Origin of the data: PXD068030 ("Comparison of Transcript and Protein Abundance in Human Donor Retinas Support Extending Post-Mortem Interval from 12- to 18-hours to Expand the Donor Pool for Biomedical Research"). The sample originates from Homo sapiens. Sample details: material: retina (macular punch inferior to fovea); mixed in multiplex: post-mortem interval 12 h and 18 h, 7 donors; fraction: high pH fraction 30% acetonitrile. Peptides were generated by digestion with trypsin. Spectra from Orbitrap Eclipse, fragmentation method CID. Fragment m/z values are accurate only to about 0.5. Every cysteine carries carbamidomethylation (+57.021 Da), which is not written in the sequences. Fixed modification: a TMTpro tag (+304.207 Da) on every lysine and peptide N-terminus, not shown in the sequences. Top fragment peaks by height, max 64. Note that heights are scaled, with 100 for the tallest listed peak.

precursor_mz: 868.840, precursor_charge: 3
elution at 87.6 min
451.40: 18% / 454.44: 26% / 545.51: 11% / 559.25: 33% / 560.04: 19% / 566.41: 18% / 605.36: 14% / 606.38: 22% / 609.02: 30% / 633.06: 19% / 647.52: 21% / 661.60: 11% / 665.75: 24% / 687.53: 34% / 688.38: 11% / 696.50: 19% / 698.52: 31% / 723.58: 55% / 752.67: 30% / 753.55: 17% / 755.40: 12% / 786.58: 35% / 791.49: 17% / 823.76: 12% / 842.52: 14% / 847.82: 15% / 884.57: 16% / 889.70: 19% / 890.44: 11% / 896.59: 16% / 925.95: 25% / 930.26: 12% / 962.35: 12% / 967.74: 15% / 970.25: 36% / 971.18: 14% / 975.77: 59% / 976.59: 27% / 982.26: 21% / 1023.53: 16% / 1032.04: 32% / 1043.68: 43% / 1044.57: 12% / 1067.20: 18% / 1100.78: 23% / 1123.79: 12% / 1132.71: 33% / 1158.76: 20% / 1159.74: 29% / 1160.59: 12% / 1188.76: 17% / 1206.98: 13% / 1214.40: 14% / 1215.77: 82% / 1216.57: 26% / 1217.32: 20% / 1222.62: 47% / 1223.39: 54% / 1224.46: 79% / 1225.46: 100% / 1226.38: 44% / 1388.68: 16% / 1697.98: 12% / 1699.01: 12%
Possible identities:
- GKLPIVNDCDELVAIIAR | 99%
Formula: C103[13C]14H200N26[15N]4O33S
Monoisotopic mass: 2603.4966 Da
Explained intensity: 30%
Backbone bonds with an ion: 11 of 17
Organism: Homo sapiens
Measured neutral mass: 2603.498 Da
Explained peaks:
- 454.44: b_3++ or y_4-H2O
- 559.25: b_5++
- 609.02: b_6++
- 723.58: b_8++
- 755.40: y_7
- 884.57: y_8
- 889.70: b_3-H2O
- 925.95: b_11++
- 982.26: b_12++
- 1032.04: b_13++
- 1067.20: b_14++
- 1100.78: b_5-NH3
- 1123.79: b_15++
- 1159.74: y_10
- 1160.59: y_10 13C
- 1215.77: b_17++
- 1388.68: y_12
- 1697.98: y_15
- 1699.01: y_15 13C